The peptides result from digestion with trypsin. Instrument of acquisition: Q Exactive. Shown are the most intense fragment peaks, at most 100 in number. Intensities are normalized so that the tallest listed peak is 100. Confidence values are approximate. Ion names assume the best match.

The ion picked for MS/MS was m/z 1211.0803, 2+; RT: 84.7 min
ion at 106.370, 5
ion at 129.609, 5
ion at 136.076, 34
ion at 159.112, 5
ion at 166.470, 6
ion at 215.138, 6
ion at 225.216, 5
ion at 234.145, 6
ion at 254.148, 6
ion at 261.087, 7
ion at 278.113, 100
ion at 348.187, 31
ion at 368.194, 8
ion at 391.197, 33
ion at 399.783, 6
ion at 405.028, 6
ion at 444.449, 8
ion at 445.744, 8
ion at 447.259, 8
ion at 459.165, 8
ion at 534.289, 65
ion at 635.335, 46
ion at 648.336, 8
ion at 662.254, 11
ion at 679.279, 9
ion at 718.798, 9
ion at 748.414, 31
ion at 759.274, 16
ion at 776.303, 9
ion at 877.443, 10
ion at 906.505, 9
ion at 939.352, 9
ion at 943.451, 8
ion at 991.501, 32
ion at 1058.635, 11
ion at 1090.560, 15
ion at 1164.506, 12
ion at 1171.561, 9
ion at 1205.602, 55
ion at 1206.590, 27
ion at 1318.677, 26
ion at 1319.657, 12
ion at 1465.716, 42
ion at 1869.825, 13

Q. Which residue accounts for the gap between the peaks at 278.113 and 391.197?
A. Observed difference: 113.084. Matching residue: leucine or isoleucine (L/I). Residue mass: 113.084.

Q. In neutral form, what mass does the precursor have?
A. 2420.146 Da, found by subtracting 1.00728 from the m/z and multiplying the difference by 2.

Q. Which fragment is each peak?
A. y2 = 234.15, y3 = 348.19, y4 = 447.26, y5 = 534.29, y6 = 635.34, y7 = 748.41, y9 = 991.50, y10 = 1090.56, y11 = 1205.60, y12 = 1318.68, b2 = 278.11, b3 = 391.20, b6 = 679.28, b2-NH3 = 261.09, b6-NH3 = 662.25, b7-NH3 = 776.30, b8-NH3 = 939.35, b16-H2O = 1869.83, int LT = 215.14, immonium Y = 136.08

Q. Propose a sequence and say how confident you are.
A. YNLC[Carbamidomethyl]AGNYFIDVNELTSVNSK
Probability correct: 0.90

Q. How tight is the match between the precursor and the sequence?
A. The m/z calculates to 1211.0732, so the error is +5.9 ppm.

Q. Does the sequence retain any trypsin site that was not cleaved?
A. Zero missed sites.

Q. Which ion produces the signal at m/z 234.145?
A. It is y2 at m/z 234.145: the last 2 residues (SK), charge 1+.

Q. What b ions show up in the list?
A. b2, b3 and b6.